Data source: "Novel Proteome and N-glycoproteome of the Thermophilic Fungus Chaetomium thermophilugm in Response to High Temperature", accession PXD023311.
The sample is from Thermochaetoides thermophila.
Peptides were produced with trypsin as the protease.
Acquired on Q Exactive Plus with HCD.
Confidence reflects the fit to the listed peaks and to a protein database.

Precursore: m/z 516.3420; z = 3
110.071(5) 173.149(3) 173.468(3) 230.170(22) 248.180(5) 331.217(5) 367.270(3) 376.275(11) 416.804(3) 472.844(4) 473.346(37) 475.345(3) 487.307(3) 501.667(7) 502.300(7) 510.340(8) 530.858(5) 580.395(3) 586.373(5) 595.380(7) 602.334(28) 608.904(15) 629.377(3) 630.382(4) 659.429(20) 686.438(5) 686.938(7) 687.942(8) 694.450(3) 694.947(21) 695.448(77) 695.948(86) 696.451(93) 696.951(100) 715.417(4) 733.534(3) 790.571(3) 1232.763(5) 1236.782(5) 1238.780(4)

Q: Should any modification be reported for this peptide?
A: Yes - a TMT 6/10/11-plex tag on the N-terminus, a TMT 6/10/11-plex tag on K7 and a TMT 6/10/11-plex tag on K8.

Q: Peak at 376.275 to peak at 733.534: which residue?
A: It works out to 357.259, which fits lysine (K) with a TMT 6/10/11-plex tag (residue mass 357.258).

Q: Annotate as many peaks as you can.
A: {"376.275": "y1", "733.534": "y2", "367.270": "y2++", "416.804": "y3++", "473.346": "y4++", "530.858": "y5++", "580.395": "y6++", "608.904": "y7++", "331.217": "b1", "487.307": "b3", "602.334": "b4", "715.417": "b5", "586.373": "b7++", "510.340": "p-H2O+++", "230.170": "whole tag"}

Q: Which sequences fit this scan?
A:
* (+229.16)-TGVDIVK(+229.16)K(+229.16)	99%

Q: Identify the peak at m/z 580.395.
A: The ion observed at m/z 580.395 is y6++. It represents the last 6 residues (VDIVKK), charge 2+.

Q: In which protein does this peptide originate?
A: Putative mitochondrial succinate-fumarate transporter protein (CTHT_0021790, G0S3M5, Chaetomium thermophilum), residues 60 to 67.

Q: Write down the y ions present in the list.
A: y1, y2, y3, y4, y5, y6 and y7.

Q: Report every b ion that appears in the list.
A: b1, b3, b4, b5 and b7.